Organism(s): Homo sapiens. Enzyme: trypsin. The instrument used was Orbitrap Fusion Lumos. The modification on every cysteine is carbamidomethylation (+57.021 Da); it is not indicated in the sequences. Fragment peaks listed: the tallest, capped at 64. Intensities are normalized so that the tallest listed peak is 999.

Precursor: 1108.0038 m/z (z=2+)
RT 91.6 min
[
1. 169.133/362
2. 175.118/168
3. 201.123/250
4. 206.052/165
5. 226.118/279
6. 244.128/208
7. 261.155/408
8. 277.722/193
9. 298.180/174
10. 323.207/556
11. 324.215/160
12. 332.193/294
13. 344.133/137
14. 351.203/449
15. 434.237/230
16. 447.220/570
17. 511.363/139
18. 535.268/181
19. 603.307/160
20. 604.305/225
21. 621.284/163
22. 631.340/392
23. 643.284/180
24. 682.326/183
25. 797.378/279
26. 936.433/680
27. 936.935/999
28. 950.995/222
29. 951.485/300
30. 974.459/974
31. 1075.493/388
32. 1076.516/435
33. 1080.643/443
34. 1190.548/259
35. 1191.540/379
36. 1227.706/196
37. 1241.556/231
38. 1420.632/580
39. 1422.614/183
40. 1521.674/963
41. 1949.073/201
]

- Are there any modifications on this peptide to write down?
  Negative.

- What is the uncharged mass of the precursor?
  With 1.00728 as the proton mass, (m/z − 1.00728) × 2 = 2213.993 Da.

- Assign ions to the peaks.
  261.155  y2 +NK
332.193  y3 +A
447.220  y4 +D
631.340  y6 +AI
974.459  y9 +PMD
1075.493  y10 +T
1190.548  y11 +D
1420.632  y13 +TE
1521.674  y14 +T
936.433  y18²⁺
1241.556  b12
244.128  y2-NH3
201.123  a2
351.203  internal PGPV
936.935  y18²⁺+i

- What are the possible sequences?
  DLDPGPVTTEDTPMDAIDANK [confident, 99%]

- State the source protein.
  Transport and Golgi organization protein 1 homolog (MIA3, Q5JRA6), residues 1107 to 1127.